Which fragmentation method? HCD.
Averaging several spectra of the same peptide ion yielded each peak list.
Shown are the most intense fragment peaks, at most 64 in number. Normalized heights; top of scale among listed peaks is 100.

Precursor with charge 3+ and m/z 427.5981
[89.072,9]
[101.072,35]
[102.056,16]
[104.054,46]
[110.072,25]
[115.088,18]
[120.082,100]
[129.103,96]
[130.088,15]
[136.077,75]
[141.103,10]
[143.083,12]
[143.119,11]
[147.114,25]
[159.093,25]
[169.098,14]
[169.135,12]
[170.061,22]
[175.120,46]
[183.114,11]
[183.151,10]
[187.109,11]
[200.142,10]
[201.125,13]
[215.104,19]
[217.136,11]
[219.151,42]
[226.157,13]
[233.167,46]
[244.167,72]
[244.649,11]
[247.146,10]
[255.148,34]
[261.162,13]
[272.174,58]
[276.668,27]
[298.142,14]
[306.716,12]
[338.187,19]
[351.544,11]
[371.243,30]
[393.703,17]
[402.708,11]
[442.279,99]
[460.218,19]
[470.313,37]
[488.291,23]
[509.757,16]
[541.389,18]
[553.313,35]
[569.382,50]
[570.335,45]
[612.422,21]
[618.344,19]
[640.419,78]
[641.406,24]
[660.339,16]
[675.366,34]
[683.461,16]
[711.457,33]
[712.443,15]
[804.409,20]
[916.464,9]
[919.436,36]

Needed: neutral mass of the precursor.
Using (m/z − 1.00728) × 3, the mass is 1279.772 Da.

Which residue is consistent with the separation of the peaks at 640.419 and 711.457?
The step is 71.038; alanine (A) has residue mass 71.037 and matches it.

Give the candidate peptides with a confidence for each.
{"SRLLVAAQAVPR": "99%"}

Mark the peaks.
101.072	immonium Q
175.120	y1
255.148	y2-NH3
272.174	y2
371.243	y3
442.279	y4
470.313	b4
541.389	a5
553.313	y5-NH3
569.382	b5
570.335	y5
612.422	a6
640.419	b6
683.461	a7
711.457	b7

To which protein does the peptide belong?
Protein HemX (hemX, P09127), residues 285 to 296.

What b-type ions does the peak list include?
b4, b5, b6 and b7.